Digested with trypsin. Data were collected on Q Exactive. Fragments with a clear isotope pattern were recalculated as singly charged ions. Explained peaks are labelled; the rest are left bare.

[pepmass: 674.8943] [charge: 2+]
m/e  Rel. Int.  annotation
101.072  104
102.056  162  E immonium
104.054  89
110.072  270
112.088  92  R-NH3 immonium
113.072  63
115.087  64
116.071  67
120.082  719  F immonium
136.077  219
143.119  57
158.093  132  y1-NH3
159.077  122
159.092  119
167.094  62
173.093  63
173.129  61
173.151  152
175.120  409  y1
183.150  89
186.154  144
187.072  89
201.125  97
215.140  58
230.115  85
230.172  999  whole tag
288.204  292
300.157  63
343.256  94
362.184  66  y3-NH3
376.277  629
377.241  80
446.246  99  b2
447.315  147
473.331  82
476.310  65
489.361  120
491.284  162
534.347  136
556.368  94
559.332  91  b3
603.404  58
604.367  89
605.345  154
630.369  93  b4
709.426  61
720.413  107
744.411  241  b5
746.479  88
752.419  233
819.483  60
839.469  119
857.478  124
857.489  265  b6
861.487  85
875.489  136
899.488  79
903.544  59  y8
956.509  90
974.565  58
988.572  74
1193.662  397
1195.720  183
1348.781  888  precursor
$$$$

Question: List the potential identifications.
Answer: (tmt)-SELANLIFGR
Est. probability: 99%

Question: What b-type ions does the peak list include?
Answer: b2, b3, b4, b5 and b6.

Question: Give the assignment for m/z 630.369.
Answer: Assignment for m/z 630.369: b4, i.e. the first 4 residues (SELA), charge 1+.

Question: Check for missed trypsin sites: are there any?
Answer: None present.